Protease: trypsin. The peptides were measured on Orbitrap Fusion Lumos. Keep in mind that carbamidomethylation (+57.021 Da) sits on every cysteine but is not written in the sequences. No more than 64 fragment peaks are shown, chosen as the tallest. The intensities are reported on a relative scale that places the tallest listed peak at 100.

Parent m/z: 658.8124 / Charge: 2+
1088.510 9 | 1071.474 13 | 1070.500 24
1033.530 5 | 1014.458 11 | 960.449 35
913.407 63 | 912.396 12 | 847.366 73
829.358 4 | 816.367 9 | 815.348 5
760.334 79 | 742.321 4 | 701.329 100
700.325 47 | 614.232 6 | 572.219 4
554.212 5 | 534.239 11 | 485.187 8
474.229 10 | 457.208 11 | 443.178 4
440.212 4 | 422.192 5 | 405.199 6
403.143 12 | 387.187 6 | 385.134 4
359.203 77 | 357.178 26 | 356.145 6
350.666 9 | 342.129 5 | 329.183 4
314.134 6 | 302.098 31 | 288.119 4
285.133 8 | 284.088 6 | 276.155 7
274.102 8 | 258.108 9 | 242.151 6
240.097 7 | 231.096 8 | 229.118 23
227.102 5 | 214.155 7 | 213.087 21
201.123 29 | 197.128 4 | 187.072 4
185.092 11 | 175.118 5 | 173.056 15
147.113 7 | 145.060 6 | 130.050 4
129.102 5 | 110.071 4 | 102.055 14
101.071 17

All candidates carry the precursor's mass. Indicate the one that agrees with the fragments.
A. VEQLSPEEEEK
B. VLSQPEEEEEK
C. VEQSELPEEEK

VEQLSPEEEEK, candidate A. Matched b and y ions per candidate: 10 for A, 4 for B and 8 for C.

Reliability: 99%
Fragment annotation: 101.071 imm Q | 102.055 imm E | 129.102 y1-18 | 147.113 y1 | 201.123 a2 | 229.118 b2 | 276.155 y2 | 314.134 internal SPE | 329.183 a3 | 356.145 internal PEE | 357.178 b3 | 387.187 y3-18 | 405.199 y3 | 443.178 internal SPEE | 485.187 internal PEEE | 534.239 y4 | 614.232 internal PEEEE | 742.321 y6-18 | 760.334 y6 | 829.358 y7-18 | 847.366 y7 | 960.449 y8 | 1070.500 y9-18 | 1071.474 y9-17 | 1088.510 y9